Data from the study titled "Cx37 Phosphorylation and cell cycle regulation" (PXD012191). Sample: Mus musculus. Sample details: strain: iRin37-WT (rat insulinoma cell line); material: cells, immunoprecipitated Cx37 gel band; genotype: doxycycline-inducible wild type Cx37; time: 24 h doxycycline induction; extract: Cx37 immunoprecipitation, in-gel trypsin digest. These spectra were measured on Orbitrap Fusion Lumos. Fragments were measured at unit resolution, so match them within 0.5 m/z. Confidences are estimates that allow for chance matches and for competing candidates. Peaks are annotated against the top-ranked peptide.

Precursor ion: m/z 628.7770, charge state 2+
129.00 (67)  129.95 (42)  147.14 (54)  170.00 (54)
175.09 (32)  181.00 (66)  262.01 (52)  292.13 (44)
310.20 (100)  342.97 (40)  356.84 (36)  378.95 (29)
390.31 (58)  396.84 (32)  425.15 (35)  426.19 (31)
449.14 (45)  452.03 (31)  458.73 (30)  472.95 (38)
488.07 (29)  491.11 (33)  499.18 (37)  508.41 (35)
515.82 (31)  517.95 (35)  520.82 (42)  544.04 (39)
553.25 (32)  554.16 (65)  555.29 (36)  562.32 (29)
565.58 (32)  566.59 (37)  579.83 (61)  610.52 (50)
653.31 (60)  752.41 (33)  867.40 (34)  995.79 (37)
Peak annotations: 147.14 -> y1 | 310.20 -> y2 | 425.15 -> y3 | 554.16 -> y4 | 653.31 -> y5 | 752.41 -> y6 | 867.40 -> y7 | 262.01 -> b2 | 390.31 -> b3 | 292.13 -> y2-H2O | 488.07 -> b4-NH3
Plausible peptides:
  NM(+15.99)QDVVEDYK	99%
Modified residues: oxidation on M2
Molecular formula: C52H81N13O21S
Theoretical neutral mass: 1255.5391 Da
Precursor mass error: +0.3 ppm
Backbone bonds with an ion: 8 of 9
Protein's organism: Mus musculus
Precursor neutral mass: 1255.539 Da
Residues whose order the peaks leave open: N1-M2